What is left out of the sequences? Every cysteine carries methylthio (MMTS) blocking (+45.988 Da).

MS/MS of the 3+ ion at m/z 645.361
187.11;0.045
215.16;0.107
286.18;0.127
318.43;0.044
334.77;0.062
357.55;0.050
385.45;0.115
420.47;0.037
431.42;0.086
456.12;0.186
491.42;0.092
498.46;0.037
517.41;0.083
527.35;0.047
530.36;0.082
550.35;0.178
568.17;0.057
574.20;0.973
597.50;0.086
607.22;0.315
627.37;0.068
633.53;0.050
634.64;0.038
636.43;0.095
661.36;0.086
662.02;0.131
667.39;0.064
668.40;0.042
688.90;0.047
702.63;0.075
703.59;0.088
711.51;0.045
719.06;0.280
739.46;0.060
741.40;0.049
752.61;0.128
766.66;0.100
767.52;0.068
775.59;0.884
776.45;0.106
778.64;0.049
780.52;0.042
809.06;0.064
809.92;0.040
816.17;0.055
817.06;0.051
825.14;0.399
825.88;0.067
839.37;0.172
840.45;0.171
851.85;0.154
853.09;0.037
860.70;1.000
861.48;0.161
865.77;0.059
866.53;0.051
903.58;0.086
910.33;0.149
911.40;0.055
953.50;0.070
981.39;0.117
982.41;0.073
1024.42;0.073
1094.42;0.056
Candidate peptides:
#1 DVAVIDKVIAAGDHVINGK, 0.99
Mods: none; Calculated mass: 1933.0633 Da; Intensity explained: 70%; Source protein: RRM domain-containing protein (BEMITA_LOCUS4238, A0A9P0A3G1); Location: 92-110
Assigned peaks: 860.70 = y17++, 574.20 = y17+++, 775.59 = y15++, 825.14 = y16++, 607.22 = y18+++, 719.06 = y14++, 456.12 = y9++, 550.35 = y16+++, 839.37 = y8, 910.33 = y9 or y18++, 752.61 = b15++, 286.18 = b3, 981.39 = y10, 215.16 = b2, 491.42 = y10++, 661.36 = y13++, 431.42 = y4, 597.50 = y12++, 517.41 = y15+++, 530.36 = y5, 1024.42 = b10, 982.41 = y10 M+1, 953.50 = b9, 809.06 = b16++, 667.39 = y6, 1094.42 = y11, 741.40 = b7

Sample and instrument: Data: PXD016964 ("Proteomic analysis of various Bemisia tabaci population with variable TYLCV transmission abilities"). Sample species: Bemisia tabaci. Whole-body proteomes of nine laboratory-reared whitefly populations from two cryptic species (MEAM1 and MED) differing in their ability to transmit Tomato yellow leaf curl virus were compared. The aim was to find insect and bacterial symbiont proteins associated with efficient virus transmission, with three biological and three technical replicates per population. Sample details: material: whole adult insects; medium: cotton seedlings. Peptides were generated by digestion with trypsin. Instrument for these spectra: LTQ Orbitrap Velos. The fragment scans are low resolution (about ±0.5 m/z).